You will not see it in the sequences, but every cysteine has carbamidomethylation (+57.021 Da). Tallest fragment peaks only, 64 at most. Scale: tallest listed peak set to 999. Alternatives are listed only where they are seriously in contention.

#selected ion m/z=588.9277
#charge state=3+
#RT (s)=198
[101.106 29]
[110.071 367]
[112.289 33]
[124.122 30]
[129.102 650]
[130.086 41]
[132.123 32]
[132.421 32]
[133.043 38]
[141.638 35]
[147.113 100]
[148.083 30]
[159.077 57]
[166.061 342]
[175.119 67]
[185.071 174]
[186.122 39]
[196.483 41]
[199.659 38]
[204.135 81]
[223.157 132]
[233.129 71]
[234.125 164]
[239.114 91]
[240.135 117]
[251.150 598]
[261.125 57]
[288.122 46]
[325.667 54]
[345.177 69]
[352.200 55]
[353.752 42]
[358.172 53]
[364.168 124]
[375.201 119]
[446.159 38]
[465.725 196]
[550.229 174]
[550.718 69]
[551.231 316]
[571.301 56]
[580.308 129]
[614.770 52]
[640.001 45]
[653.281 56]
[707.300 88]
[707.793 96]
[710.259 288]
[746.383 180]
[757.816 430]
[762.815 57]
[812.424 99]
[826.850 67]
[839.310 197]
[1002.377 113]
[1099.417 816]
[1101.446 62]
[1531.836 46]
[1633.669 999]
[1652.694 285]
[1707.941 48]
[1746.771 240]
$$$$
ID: IHTGEKPYECGECGK
Confidence in the match: 0.99
Elemental formula: C73H113N21O26S2
Calculated mass: 1763.7607 Da
Error: +0.3 ppm
Backbone bonds with an ion: 11 of 14
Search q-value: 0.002
Observed mass: 1763.761 Da
Residues the ladder does not order: G4-K6, G11-E12
Peak annotations: 101.106 is imm K | 110.071 is imm H | 129.102 is y1-H2O | 130.086 is y1-NH3 | 133.043 is imm C(cam) | 147.113 is y1 | 159.077 is internal TG | 186.122 is y2-H2O | 204.135 is y2 | 223.157 is a2 | 233.129 is internal PY-CO | 239.114 is internal HT | 251.150 is b2 | 261.125 is internal PY | 288.122 is internal TGE | 352.200 is b3 | 364.168 is y3 | 550.229 is y5 | 551.231 is y14³⁺ | 707.300 is y12²⁺ | 710.259 is y6 | 746.383 is b7-NH3 | 757.816 is y13²⁺ | 839.310 is y7 | 1002.377 is y8 | 1099.417 is y9 | 1633.669 is y14-H2O

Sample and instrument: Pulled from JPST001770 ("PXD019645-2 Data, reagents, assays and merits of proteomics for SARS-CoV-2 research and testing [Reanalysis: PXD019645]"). Protease for the digest: trypsin. Instrument of acquisition: Orbitrap Fusion Lumos.